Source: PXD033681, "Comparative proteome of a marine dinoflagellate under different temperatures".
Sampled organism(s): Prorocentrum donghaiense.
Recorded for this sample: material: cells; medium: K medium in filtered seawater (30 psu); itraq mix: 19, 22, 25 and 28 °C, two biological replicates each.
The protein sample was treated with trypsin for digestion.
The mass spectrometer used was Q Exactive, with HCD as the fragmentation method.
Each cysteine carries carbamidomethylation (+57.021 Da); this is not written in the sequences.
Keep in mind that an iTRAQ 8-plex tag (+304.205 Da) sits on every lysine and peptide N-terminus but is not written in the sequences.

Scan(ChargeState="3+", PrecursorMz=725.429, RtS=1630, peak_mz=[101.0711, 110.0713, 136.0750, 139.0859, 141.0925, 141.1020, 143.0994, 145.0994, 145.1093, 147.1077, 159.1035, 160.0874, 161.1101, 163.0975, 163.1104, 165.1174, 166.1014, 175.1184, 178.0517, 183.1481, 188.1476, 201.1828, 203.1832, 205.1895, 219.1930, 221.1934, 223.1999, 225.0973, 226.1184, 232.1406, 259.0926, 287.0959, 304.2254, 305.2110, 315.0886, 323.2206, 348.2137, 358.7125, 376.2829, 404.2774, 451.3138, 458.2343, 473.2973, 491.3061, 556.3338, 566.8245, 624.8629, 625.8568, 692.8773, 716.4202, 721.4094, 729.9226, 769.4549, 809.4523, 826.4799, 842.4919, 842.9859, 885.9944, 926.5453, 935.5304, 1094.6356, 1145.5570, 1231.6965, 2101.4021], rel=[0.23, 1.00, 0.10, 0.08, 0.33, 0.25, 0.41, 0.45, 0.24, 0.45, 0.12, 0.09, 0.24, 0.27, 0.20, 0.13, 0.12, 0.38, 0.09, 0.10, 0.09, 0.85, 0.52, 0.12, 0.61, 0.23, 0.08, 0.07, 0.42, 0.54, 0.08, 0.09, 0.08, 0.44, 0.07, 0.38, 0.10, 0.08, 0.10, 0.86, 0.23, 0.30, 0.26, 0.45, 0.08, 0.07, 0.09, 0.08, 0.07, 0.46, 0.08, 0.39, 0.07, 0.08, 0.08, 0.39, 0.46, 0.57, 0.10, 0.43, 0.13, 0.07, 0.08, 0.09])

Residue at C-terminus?
Arginine (R).

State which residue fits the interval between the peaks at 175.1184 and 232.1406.
Delta = 57.0222; match: glycine (G) (residue mass 57.0215).

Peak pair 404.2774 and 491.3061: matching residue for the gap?
It works out to 87.0287, which fits serine (S) (residue mass 87.0320).

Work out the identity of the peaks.
y(1) = 175.1184; y(2) = 232.1406; y(4) = 458.2343; y(7) = 826.4799; y(10)++ = 556.3338; y(11)++ = 624.8629; y(13)++ = 729.9226; y(15)++ = 842.4919; y(16)++ = 885.9944; b(1) = 404.2774; b(2) = 491.3061; b(4) = 716.4202; b(6) = 926.5453; y(7)-NH3 = 809.4523; y(10)-NH3 = 1094.6356; y(13)-NH3++ = 721.4094; b(2)-H2O = 473.2973; b(8)-H2O++ = 566.8245; b(9)-H2O = 1231.6965; a(1) = 376.2829; immonium Q = 101.0711; immonium H = 110.0713; cleaved tag = 305.2110; y(15)++ M+1 = 842.9859

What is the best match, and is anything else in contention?
VSPQPIHSVVIVRPEGR
Confidence in the match: firm, 99%